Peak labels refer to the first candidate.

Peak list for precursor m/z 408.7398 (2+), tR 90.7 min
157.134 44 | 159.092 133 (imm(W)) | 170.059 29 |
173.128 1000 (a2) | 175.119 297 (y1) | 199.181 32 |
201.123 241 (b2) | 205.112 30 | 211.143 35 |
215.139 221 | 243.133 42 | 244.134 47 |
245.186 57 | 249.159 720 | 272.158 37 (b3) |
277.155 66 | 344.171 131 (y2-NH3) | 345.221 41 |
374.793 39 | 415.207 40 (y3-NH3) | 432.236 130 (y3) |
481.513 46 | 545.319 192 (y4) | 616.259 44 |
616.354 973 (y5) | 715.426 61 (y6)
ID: TVAIAWR
How sure: very high
Elemental formula: C38H61N11O9; Share of listed intensity explained: 68%; Bond coverage: 5 of 6; Protein match: OxyR (oxyR, Q9HTL4); Protein's organism: Pseudomonas aeruginosa; Stretches of unproven order: A5-W6

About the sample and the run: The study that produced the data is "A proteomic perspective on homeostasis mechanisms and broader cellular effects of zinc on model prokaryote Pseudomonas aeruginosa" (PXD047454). The sample was prepared from Pseudomonas aeruginosa PAO1. The sample: material: cells; medium: M9 minimal medium; time: 16 h (mid-log phase). Peptides were generated by digestion with trypsin. Acquisition was done on Q Exactive.